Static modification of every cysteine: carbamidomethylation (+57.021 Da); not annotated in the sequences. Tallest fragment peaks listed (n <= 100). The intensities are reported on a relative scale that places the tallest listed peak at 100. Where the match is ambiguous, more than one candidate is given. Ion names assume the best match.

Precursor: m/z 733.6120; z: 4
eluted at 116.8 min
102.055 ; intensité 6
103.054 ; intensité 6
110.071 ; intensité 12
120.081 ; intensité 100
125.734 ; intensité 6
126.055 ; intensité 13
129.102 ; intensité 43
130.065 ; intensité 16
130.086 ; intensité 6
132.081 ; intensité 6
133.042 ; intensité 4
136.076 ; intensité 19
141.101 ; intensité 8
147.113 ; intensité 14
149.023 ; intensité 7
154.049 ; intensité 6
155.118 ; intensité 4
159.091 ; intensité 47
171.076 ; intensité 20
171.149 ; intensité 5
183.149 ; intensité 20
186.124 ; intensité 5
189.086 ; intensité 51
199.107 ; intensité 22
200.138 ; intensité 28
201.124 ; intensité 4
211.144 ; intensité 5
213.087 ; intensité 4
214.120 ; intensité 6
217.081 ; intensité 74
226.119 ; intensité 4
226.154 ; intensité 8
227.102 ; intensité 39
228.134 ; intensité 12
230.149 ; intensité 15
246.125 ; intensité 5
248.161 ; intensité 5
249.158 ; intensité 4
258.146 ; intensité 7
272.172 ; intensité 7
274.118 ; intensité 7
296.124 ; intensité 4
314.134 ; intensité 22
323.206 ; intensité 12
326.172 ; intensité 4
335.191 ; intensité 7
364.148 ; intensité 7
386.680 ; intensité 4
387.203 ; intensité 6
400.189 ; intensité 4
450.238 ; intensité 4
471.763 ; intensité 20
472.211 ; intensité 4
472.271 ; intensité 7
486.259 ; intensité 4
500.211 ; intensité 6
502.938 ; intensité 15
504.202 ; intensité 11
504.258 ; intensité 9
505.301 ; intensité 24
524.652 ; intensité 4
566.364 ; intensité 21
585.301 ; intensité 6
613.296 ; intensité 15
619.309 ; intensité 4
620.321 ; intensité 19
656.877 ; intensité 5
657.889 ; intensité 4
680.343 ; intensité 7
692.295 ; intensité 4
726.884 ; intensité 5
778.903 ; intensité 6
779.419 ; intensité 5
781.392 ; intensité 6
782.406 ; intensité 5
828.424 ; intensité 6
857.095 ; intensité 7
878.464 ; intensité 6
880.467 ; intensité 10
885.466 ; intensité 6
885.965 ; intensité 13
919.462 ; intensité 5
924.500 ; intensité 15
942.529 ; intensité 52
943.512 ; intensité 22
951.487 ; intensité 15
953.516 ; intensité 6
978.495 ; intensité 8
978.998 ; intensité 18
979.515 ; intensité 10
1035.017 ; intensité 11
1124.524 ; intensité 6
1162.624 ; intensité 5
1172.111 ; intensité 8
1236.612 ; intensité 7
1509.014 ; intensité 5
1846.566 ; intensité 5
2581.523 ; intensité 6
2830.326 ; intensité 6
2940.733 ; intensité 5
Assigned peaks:
mz,ion
102.055,imm E
120.081,imm F
129.102,y1-18
130.086,y1-17
147.113,y1
159.091,imm W
189.086,a2
217.081,b2
230.149,y2-18
248.161,y2
258.146,int(GIS)
296.124,int(PES-18)
314.134,int(PES)
323.206,int(PPK)
335.191,y3
364.148,b3
387.203,int(SWL)
471.763,y9(2+)
500.211,int(PESW)
505.301,y5
613.296,int(PESWL)
620.321,y6
656.877,y12(2+)
778.903,y14(2+)
781.392,y20(3+)
885.466,y16(2+)
924.500,y9-18
942.529,y9
978.495,y17(2+)
978.998,y17(2+) 13C
Peptide: SEFPESWLWNVEDLKEPPKN[+0.9840]GISTK (almost certain, 98%)
Theoretical neutral mass: 2930.4338 Da | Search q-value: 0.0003 | Measured neutral mass: 2930.419 Da | Order not fixed by the main ion series: S1-E2, P4-E5, S6-L8, N10-V11, E12-D13, L14-E16, P17-K19, G21-I22

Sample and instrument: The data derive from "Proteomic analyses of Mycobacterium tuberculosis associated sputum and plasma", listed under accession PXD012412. The study covers Mycobacterium tuberculosis and Homo sapiens. The digesting enzyme was trypsin. Instrument: Q Exactive; fragmentation: HCD.